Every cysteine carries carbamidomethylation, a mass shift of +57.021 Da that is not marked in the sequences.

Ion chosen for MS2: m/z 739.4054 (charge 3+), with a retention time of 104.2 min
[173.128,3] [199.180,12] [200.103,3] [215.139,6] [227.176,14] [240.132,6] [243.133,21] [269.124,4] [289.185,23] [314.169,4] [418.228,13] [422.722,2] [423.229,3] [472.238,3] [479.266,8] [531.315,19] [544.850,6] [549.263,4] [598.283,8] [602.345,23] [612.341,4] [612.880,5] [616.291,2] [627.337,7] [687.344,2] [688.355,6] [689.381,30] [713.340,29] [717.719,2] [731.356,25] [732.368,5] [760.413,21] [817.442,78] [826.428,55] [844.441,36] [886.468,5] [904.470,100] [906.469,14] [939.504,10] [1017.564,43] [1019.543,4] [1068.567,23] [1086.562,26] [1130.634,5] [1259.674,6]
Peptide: QASITTELIEIISGASALEAAK - 99%
Mods: none | Monoisotopic mass: 2215.1947 Da | Mass error: -0.2 ppm | Cleavages seen: 14 of 21 | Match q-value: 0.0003 | Observed mass: 2215.194 Da | Order taken from the database: Q1-A2, S3-E7, A20-K22
Fragment assignments:
* 904.470 = y10
* 817.442 = y9
* 826.428 = b8-H2O
* 1017.564 = y11
* 844.441 = b8
* 689.381 = y7
* 713.340 = b7-H2O
* 1086.562 = b10
* 731.356 = b7
* 602.345 = y6
* 1068.567 = b10-H2O
* 289.185 = y3
* 243.133 = internal-EL
* 760.413 = y8
* 531.315 = y5
* 227.176 = internal-LI
* 418.228 = y4
* 199.180 = internal-LI-CO
* 939.504 = b9-H2O
* 1259.674 = y13
* 215.139 = internal-IT
* 886.468 = y10-H2O
* 1130.634 = y12
* 269.124 = b3-H2O
* 314.169 = internal-ALE
* 200.103 = b2

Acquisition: Species sampled: Arabidopsis thaliana. Sample conditions: strain: Col-0; material: roots; treatment: naphthyl acetic acid; dose: 5 µM; time: 3 days after treatment (17 days growth); medium: 0.3x Murashige and Skoog, 1% sucrose, liquid; extract: anti-GFP co-immunoprecipitation of crosslinked microsomes. Proteolysis: trypsin. Instrument for these spectra: Q Exactive.